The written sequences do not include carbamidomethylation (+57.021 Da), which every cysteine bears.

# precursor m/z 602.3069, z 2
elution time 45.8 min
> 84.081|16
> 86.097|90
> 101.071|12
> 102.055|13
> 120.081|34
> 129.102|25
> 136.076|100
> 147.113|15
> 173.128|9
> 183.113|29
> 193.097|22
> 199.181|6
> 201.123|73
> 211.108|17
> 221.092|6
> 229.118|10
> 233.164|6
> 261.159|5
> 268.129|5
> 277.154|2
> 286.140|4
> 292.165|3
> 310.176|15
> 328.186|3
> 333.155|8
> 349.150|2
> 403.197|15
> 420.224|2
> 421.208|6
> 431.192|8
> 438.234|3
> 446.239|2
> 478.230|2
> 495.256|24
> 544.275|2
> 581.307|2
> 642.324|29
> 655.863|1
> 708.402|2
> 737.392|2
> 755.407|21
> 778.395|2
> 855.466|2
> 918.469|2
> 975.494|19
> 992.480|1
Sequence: EVGYLFGQYK 99%
PTMs: none; Molecular formula: C58H82N12O16; Mass error: +1.7 ppm; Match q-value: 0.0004; Measured neutral mass: 1202.599 Da
Peak labels: 84.08 [Imm-K-NH3], 86.10 [Imm-L/I], 101.07 [Imm-Q], 102.06 [a1], 120.08 [Imm-F], 129.10 [y1-H2O], 136.08 [Imm-Y], 147.11 [y1], 193.10 [internal GY-CO], 201.12 [a2], 211.11 [b2-H2O], 221.09 [internal GY], 229.12 [b2], 233.16 [internal LF-CO], 261.16 [internal LF], 268.13 [b3-H2O], 277.15 [internal YL], 286.14 [b3], 292.17 [y2-H2O], 310.18 [y2], 333.16 [internal FGQ], 349.15 [internal GQY], 420.22 [y3-H2O], 421.21 [y3-NH3], 431.19 [b4-H2O], 438.23 [y3], 446.24 [internal LFGQ], 478.23 [y4-NH3], 495.26 [y4], 544.28 [b5-H2O], 642.32 [y5], 755.41 [y6], 918.47 [y7], 975.49 [y8]

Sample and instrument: Digestion of the proteins employed trypsin. The spectra were recorded on Q Exactive HF.